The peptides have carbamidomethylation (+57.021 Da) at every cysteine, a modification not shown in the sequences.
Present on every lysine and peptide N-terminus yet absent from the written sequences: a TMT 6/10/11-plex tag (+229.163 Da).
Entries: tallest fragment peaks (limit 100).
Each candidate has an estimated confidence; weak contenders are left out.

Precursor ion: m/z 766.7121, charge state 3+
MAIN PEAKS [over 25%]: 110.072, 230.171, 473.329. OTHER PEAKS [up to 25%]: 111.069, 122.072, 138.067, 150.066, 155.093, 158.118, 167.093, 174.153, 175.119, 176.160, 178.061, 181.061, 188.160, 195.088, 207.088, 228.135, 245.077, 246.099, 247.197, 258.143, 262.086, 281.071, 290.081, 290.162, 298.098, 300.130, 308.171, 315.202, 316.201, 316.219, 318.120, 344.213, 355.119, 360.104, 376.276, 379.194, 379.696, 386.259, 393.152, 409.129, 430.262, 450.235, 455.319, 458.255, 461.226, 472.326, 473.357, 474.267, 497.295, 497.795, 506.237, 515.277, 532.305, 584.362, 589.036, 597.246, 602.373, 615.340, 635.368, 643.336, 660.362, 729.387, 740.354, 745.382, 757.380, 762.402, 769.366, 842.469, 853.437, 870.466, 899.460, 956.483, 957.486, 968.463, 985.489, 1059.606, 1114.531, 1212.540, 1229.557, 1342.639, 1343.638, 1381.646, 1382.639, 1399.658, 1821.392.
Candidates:
1. NNGQNLDEDLGHCEPK: 99%
Modified residues: only the fixed ones
Molecular formula: C89[13C]8H154N26[15N]2O34S
Error: +1.4 ppm
Cleavages seen: 15 of 15
Species: Mus musculus
Observed mass: 2297.114 Da
Order taken from the database: none
Fragment assignments: immonium H = 110.07, internal GH-CO = 167.09, internal GH = 195.09, internal NL = 228.14, tag ion = 230.17, internal DE = 245.08, internal CE-CO = 262.09, internal CE = 290.08, internal HC = 298.10, internal NGQ = 300.13, internal LGH = 308.17, a1 = 316.22, b1 = 344.21, internal GHC = 355.12, internal DED = 360.10, y1 = 376.28, a2 = 430.26, y5²⁺ = 450.24, y2-H2O = 455.32, b2 = 458.26, y2 = 473.33, b3 = 515.28, y3-H2O = 584.36, y3 = 602.37, a4 = 615.34, b4 = 643.34, a5 = 729.39, b5-NH3 = 740.35, y4-NH3 = 745.38, b5 = 757.38, y4 = 762.40, a6 = 842.47, b6-NH3 = 853.44, b6 = 870.47, y5 = 899.46, y6 = 956.48, y6+i = 957.49, b7-NH3 = 968.46, b7 = 985.49, b8 = 1114.53, b9-NH3 = 1212.54, b9 = 1229.56, b10 = 1342.64, b10+i = 1343.64, b11-H2O = 1381.65, b11-NH3 = 1382.64, b11 = 1399.66

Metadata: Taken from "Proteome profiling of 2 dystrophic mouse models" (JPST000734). The sample was taken from Mus musculus. Proteolysis: trypsin. Spectra were acquired by HCD fragmentation; the instrument was Q Exactive.